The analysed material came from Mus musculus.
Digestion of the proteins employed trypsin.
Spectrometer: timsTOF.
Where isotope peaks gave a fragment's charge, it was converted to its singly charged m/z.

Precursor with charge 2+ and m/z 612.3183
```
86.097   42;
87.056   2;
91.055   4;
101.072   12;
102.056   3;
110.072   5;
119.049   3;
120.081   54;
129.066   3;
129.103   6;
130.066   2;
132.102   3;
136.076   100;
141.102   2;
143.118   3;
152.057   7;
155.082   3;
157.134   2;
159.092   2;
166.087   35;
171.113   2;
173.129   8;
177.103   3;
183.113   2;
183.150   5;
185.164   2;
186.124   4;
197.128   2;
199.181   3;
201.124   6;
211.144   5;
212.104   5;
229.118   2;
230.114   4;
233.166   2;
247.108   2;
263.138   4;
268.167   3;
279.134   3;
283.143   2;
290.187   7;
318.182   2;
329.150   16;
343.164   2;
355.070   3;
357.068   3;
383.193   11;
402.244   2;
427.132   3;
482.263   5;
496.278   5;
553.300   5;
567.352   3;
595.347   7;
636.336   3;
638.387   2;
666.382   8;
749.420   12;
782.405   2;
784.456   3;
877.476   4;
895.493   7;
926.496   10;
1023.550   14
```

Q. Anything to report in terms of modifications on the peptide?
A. No reportable modification.

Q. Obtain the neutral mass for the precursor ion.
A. In daltons, 1222.622, from (m/z − 1.00728) × 2.

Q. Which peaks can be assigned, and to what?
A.
- 166.087: y1 +F
- 329.150: y2 +Y
- 211.144: b2 +LP
- 496.278: b5 +IGD
- 595.347: b6 +V
- 666.382: b7 +A
- 895.493: b9 +TQ
- 749.420: b8-18
- 877.476: b9-18
- 183.150: a2
- 567.352: a6
- 638.387: a7
- 143.118: int(IG-28)
- 171.113: int(IG)
- 212.104: int(TQ-18)
- 230.114: int(TQ)
- 268.167: int(PIG)
- 343.164: int(GDVA)
- 383.193: int(PIGD)
- 482.263: int(PIGDV)
- 553.300: int(PIGDVA)
- 86.097: imm. L/I
- 101.072: imm. Q
- 120.081: imm. F
- 136.076: imm. Y

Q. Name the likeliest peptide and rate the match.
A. LPIGDVATQYF - 0.99

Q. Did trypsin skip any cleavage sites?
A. Zero.

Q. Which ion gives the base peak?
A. For m/z 136.076, the assignment is imm. Y: the immonium ion of tyrosine.

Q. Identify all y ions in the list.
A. y1 and y2.